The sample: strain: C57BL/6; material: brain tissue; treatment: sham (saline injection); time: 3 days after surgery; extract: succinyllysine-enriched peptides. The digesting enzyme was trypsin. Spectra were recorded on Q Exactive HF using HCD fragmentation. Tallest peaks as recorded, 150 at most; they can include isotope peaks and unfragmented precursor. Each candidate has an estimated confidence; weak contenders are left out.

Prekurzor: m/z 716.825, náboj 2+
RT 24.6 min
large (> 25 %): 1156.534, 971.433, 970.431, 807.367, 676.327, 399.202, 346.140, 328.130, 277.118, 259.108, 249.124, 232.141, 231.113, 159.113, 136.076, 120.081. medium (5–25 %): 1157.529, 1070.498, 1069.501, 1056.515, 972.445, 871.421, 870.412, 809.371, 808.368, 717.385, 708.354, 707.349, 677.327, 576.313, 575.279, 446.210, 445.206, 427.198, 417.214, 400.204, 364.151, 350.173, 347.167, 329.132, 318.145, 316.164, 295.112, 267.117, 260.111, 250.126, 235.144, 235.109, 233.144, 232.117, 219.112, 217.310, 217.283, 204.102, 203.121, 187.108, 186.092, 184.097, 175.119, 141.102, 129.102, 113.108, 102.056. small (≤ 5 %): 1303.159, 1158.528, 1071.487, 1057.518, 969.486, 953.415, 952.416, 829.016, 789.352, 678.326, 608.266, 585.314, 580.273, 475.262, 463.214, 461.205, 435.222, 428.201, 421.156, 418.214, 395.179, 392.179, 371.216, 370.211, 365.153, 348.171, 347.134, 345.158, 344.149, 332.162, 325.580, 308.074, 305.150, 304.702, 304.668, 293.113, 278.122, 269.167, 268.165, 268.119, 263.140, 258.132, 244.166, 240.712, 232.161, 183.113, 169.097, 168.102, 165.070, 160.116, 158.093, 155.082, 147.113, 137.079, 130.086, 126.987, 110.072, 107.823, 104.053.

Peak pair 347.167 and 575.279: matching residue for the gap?
Delta = 228.112; match: lysine (K) with succinylation (residue mass 228.111).

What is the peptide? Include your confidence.
EFSVYMTK(+100.02)DGR - 0.99

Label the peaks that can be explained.
a1 = 102.056, Imm-M = 104.053, Imm-F = 120.081, Imm-Y = 136.076, Imm-Y isotope = 137.079, y1-NH3 = 158.093, internal-SV-CO = 159.113, internal-SV-CO isotope = 160.116, internal-SV-H2O = 169.097, y1 = 175.119, internal-SV = 187.108, y2 = 232.141, y2 isotope = 233.144, internal-FS = 235.109, internal-VY-CO = 235.144, a2 = 249.124, a2 isotope = 250.126, b2-H2O = 259.108, b2-H2O isotope = 260.111, internal-VY = 263.140, internal-YM-CO = 267.117, internal-YM-CO isotope = 268.119, b2 = 277.118, b2 isotope = 278.122, internal-YM = 295.112, internal-SVY-H2O = 332.162, b3-H2O = 346.140, y3 = 347.167, y3 isotope = 348.171, internal-SVY = 350.173, b3 = 364.151, b3 isotope = 365.153, y6-H2O++ = 395.179, b4-H2O = 445.206, b4-H2O isotope = 446.210, internal-MTK(+100.02) = 461.205, y4 = 575.279, y5 = 676.327, y5 isotope = 677.327, y5 2nd isotope = 678.326, y6-H2O = 789.352, y6 = 807.367, y6 isotope = 808.368, y6 2nd isotope = 809.371, y7-H2O = 952.416, y7 = 970.431, y7 isotope = 971.433, y7 2nd isotope = 972.445, y8 = 1069.501, y8 isotope = 1070.498, y9 = 1156.534, y9 isotope = 1157.529, y9 2nd isotope = 1158.528

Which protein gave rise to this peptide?
Aspartate aminotransferase, mitochondrial (Got2, P05202), residues 397 to 407.